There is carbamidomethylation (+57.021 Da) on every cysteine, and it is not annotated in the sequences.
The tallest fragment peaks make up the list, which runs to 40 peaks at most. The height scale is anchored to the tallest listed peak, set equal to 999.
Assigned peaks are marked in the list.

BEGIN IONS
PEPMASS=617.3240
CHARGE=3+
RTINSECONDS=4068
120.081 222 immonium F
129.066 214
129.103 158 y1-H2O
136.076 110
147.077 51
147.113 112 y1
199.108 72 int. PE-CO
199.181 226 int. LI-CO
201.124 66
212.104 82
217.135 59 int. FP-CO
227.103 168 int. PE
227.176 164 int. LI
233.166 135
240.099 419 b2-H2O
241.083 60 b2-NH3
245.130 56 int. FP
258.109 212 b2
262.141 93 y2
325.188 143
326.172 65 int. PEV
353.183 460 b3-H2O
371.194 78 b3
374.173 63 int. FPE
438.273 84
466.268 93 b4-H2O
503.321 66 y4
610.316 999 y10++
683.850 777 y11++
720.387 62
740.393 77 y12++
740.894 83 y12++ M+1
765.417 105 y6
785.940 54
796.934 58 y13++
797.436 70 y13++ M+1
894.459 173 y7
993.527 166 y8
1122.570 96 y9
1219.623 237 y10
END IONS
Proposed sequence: EQLIFPEVEFDKIDK (high, 99%)
PTMs: none
Formula: C86H132N18O27
Mass error: -0.4 ppm
Explained intensity: 85%
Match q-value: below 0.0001
Order not fixed by the main ion series: E1-Q2, F10-D11, K12-I13

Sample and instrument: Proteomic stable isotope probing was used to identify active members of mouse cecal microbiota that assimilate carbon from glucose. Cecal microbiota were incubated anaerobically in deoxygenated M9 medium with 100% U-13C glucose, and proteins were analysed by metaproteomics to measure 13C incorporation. Conditions of this sample: organism: mouse cecal microbiota; treatment: 100% U-13C glucose labelling; medium: deoxygenated M9 medium with 0.3 g/L sodium thioglycolate; setting: anaerobic incubation. The protease here was trypsin. The instrument in this experiment was Orbitrap Fusion Lumos; ions were fragmented by HCD.